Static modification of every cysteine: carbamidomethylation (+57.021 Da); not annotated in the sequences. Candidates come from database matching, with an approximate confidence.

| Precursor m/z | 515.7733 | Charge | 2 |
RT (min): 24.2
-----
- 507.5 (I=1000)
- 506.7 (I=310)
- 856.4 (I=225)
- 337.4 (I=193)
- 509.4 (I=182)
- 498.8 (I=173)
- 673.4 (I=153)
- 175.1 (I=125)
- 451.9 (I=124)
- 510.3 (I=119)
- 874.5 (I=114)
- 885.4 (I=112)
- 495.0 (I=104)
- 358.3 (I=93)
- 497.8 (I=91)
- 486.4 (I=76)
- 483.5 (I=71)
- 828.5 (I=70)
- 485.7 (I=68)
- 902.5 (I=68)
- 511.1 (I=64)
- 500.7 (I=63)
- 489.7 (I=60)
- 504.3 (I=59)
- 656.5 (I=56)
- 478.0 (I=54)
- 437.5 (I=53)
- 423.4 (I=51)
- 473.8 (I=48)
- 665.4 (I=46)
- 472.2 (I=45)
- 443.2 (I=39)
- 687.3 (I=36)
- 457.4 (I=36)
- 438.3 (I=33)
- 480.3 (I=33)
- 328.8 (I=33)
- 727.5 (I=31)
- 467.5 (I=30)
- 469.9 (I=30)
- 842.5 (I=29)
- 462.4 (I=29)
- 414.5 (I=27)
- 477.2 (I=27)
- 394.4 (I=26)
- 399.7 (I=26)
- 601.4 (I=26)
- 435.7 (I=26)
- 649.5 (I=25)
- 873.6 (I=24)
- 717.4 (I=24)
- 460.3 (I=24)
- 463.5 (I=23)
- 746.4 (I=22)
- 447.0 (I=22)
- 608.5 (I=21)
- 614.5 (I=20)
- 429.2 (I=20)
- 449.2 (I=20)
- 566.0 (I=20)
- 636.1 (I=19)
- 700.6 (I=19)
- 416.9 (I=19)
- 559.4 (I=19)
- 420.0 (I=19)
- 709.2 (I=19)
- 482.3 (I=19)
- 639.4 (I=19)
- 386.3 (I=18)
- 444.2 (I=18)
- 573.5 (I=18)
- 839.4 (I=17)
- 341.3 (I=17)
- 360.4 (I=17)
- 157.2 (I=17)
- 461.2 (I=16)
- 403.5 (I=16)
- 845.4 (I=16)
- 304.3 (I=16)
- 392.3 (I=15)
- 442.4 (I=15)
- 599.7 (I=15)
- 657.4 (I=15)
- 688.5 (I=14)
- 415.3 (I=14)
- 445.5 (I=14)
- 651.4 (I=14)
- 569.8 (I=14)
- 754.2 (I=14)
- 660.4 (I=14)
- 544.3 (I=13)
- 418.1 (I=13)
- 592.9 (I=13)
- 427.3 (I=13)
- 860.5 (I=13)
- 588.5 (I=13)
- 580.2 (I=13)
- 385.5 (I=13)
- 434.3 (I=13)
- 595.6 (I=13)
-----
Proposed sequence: KGGDNVRER, probability 0.99
Elemental formula: C40H71N17O15
Calculated mass: 1029.5316 Da
Error: +0.5 ppm
Backbone bonds with an ion: 6 of 8
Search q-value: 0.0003
Source protein: Succinyl-CoA:3-ketoacid-coenzyme A transferase (OXCT1, A0A6J0SSC6)
Protein's organism: Pogona vitticeps
Measured neutral mass: 1029.532 Da
Stretches of unproven order: G2-D4
Interpreted peaks: y1 = 175.1, y5++ = 337.4, b4 = 358.3, y8++ = 451.9, y3 = 460.3, b5 = 472.2, p-H2O++ = 506.7, y5-NH3 = 656.5, y5-NH3 13C = 657.4, y5 = 673.4, b7 = 727.5, b8 = 856.4, y8-NH3 = 885.4, y8 = 902.5

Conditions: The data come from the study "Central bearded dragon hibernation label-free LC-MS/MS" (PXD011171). The sample originates from Pogona vitticeps. Proteins were proteolysed with trypsin. Measurements were performed with Orbitrap Fusion Lumos as the instrument. Fragment tolerance: 0.5 m/z.